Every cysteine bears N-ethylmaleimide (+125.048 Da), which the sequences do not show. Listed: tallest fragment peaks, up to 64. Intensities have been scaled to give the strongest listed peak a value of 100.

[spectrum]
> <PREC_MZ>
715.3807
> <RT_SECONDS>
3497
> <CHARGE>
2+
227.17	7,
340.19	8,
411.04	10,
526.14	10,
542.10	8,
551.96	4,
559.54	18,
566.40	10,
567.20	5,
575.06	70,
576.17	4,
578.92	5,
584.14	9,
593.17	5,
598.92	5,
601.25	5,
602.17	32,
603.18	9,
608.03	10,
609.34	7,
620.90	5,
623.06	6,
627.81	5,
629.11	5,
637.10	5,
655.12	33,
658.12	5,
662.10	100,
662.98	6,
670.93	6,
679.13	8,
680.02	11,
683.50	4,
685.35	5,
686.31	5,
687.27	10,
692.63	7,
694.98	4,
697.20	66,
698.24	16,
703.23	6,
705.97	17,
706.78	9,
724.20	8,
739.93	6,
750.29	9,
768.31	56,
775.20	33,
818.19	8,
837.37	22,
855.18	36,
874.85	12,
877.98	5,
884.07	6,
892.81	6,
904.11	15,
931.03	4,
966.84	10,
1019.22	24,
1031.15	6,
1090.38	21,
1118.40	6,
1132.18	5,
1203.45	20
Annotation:
575.06	y5
662.10	y6 +S
775.20	y7 +I
904.11	y8 +E
1019.22	y9 +D
1090.38	y10 +A
1203.45	y11 +L
602.17	y11^2
227.17	b2 +II
340.19	b3 +L
411.04	b4 +A
526.14	b5 +D
655.12	b6 +E
768.31	b7 +I
855.18	b8 +S
637.10	b6-H2O
750.29	b7-H2O
837.37	b8-H2O
705.97	parent-H2O^2
576.17	y5 13C
662.98	y6 13C
Candidate sequences: {"IILADEISPDTSR": "99%"}
Calculated monoisotopic mass: 1428.7460 Da | Mass error: +0.6 ppm | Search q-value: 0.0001 | Measured neutral mass: 1428.747 Da | Residues the ladder does not order: P9-R13

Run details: Proteolysis was carried out with trypsin. Fragment spectra were generated by CID and measured on Orbitrap Fusion Lumos. Low-resolution MS/MS; allow 0.5 m/z on fragment masses.